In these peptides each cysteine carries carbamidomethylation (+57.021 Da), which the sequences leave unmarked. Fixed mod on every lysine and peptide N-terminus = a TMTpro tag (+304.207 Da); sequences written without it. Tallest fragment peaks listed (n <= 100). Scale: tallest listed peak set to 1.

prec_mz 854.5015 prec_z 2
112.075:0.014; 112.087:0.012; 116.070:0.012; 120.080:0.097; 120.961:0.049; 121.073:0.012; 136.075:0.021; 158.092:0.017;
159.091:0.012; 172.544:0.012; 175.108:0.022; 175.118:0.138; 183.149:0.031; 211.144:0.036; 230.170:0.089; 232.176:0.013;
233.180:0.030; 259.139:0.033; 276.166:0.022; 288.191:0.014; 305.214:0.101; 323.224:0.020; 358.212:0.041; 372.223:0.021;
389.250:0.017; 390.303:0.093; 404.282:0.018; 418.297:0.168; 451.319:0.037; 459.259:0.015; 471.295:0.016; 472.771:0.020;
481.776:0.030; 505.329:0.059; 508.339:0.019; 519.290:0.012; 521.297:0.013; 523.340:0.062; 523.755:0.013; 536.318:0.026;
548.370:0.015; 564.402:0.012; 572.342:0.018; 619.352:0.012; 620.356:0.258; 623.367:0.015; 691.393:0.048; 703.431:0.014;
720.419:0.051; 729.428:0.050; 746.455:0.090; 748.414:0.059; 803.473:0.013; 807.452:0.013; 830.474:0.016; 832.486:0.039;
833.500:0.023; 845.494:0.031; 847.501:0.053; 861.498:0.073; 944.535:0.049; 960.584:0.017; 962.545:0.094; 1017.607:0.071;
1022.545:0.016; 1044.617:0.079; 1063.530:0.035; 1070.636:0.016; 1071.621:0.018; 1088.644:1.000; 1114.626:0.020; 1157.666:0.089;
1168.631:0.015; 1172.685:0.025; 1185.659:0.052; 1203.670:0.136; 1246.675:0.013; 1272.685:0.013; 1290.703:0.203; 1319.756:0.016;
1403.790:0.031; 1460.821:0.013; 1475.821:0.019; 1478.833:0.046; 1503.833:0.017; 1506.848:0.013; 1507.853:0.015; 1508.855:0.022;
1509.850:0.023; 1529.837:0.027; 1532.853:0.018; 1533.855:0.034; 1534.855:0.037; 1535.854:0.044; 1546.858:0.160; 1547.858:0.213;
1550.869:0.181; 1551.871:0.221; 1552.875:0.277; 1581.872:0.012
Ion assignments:
y_1	175.12
y_2	276.17
y_3	389.25
y_4	536.32
y_6	746.46
y_7	847.50
y_8	960.58
y_9	1017.61
y_10	1088.64
y_11	1203.67
y_12	1290.70
b_1	418.30
b_2	505.33
b_3	620.36
b_4	691.39
b_5	748.41
b_6	861.50
b_7	962.55
b_9	1172.69
b_10	1319.76
y_1-NH3	158.09
y_2-NH3	259.14
y_3-NH3	372.22
y_4-NH3	519.29
y_6-NH3	729.43
y_7-NH3	830.47
y_10-H2O	1070.64
y_10-NH3	1071.62
y_11-H2O	1185.66
y_12-H2O	1272.69
b_7-H2O	944.54
a_1	390.30
a_5	720.42
a_6	833.50
precursor-H2O(2+)	845.49
int. PL-CO	183.15
int. PL	211.14
int. PLF	358.21
int. TPLF	459.26
int. PLFL	471.30
int. PLFLT	572.34
imm. R-NH3	112.09
imm. F	120.08
intact tag	305.21
Suggested sequence: LSDAGITPLFLTR - 99%
Modified residues: only the fixed ones
Formula: C72[13C]7H131N17[15N]2O22
Cleavages seen: 11 of 12
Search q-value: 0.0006
From protein: Collagen alpha-3(VI) chain (COL6A3, P12111)
Residues: 2533-2545
Protein's organism: Homo sapiens
Residues the ladder does not order: P8-L9

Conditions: Taxon: Homo sapiens. Proteolysis: trypsin. Precursors were fragmented using HCD; instrument: Orbitrap Exploris 480.